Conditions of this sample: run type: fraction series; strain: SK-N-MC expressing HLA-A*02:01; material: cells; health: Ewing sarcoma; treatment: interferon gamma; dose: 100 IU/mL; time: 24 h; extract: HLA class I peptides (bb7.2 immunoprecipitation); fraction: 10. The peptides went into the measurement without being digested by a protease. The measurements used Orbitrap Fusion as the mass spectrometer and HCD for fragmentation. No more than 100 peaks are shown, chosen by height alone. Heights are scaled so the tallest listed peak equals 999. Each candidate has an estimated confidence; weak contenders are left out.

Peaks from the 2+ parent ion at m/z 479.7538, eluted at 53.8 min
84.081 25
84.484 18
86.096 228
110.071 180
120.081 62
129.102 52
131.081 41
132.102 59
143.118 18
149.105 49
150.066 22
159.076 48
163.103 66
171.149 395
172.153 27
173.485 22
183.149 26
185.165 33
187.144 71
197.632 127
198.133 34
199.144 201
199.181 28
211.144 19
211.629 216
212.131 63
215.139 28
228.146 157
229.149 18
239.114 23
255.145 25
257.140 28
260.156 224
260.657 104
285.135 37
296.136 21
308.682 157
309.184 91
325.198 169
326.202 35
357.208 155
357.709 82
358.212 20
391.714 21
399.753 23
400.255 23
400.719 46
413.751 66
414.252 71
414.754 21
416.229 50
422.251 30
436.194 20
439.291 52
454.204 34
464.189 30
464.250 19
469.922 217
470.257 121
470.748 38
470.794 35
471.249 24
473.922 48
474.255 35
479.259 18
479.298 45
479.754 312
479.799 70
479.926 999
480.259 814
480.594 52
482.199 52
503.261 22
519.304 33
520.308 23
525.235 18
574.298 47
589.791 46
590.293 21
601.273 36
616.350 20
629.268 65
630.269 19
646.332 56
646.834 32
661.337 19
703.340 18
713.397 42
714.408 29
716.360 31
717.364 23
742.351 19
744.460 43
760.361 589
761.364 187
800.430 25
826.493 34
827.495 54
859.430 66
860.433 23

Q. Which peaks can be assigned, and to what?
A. 132.10 -> y1 +L, 416.23 -> y3 +HF, 574.30 -> y5 +GT, 703.34 -> y6 +E, 760.36 -> y7 +G, 859.43 -> y8 +V, 199.14 -> b2 +VV, 742.35 -> y7-H2O, 171.15 -> a2, 470.75 -> precursor-H2O^2+, 479.75 -> precursor^2+, 296.14 -> int(GTH), 86.10 -> imm L/I, 110.07 -> imm H, 120.08 -> imm F, 172.15 -> a2 iso1, 471.25 -> precursor-H2O^2+ iso1, 761.36 -> y7 iso1, 860.43 -> y8 iso1

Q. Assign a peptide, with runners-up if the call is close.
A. VVGEGTHFL (confidence 99%)
Apparently also in the isolation window: RAPPPPPLL (2+, m/z 479.30): 228.15 -> b2, 325.20 -> b3, 422.25 -> b4, 439.29 -> y4, 519.30 -> b5, 826.49 -> b8